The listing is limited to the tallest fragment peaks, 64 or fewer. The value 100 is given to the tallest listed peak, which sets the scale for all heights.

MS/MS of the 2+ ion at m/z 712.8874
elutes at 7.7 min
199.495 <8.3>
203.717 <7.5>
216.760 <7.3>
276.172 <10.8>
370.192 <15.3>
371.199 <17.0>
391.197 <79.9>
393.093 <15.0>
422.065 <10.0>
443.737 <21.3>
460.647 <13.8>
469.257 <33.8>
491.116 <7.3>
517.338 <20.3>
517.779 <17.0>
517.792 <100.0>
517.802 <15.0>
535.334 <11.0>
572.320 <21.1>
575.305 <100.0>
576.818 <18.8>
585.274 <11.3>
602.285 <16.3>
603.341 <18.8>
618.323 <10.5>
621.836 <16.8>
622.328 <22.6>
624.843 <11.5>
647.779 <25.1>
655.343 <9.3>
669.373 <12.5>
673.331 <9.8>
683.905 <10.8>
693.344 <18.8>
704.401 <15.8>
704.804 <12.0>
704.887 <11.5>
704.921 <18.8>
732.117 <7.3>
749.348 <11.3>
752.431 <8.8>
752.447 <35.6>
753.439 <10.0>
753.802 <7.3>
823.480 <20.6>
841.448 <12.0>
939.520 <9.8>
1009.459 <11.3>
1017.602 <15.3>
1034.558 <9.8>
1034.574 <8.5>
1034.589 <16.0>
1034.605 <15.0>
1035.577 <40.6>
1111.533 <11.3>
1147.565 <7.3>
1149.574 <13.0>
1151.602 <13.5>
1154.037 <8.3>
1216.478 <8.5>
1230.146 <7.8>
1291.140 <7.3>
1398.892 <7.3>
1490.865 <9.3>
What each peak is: 371.199 y4; 752.447 y7 +PKR; 823.480 y8 +A; 469.257 y9++ +N; 1034.574 y10 +P; 517.792 y10++; 575.305 y11++ +D; 276.172 b2 +FK; 391.197 b3 +D; 602.285 b5 +PN; 673.331 b6 +A; 624.843 b11++; 585.274 b5-NH3
Suggested sequence: FKDPNAPKRPPSA (prob. 0.99)
PTMs: none
Mass error: +2.1 ppm
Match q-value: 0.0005

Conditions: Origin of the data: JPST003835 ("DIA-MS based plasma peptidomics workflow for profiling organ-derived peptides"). Origin (species): Mus musculus. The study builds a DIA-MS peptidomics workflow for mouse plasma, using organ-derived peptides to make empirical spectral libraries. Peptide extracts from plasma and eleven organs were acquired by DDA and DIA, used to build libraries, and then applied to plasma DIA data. The sample: material: muscle; extract: endogenous peptide extract. Peptides analyzed as is, no protease digest. Instrument | timsTOF HT.